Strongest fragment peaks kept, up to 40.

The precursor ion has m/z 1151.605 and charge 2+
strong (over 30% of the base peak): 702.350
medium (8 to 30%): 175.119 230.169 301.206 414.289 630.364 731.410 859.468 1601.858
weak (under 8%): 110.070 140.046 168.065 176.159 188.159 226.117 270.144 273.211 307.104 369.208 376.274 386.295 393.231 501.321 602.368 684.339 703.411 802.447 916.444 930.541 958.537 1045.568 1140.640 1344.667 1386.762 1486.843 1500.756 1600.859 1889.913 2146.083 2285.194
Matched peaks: 175.119 y1; 226.117 internal PGA; 230.169 tag ion; 273.211 a1; 301.206 b1; 386.295 a2; 414.289 b2; 501.321 b3; 602.368 a4; 630.364 b4; 684.339 y7-H2O; 702.350 y7; 703.411 a5; 731.410 b5; 802.447 b6; 859.468 b7; 916.444 y9; 930.541 a8; 958.537 b8; 1045.568 b9; 1140.640 b10-H2O; 1344.667 y13; 1386.762 b12; 1500.756 y15; 1600.859 b14
Candidate: [+229.1629]-AISETAGVSLLDVDPGASTNR (0.99)
Modifications: a TMT 6/10/11-plex tag on the N-terminus
Chemical formula: C94[13C]4H165N26[15N]O36
Calculated monoisotopic mass: 2301.2015 Da
Share of listed intensity explained: 83%
Protein: Formimidoyltransferase-cyclodeaminase (NEMVEDRAFT_v1g162049, A7RRV9)
Position in protein: 58-78
Protein's organism: Nematostella vectensis
Measured neutral mass: 2301.195 Da
Order taken from the database: L10-D12, V13-D14, P15-N20

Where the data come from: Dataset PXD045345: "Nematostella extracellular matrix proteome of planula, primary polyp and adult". Sample: Nematostella vectensis. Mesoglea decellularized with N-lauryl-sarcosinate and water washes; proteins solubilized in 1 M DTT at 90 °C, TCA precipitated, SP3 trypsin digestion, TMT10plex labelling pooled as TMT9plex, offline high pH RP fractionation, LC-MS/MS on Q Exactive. Recorded for this sample: material: decellularized mesoglea (extracellular matrix). Digestion of the proteins employed trypsin. Instrument for these spectra: Q Exactive.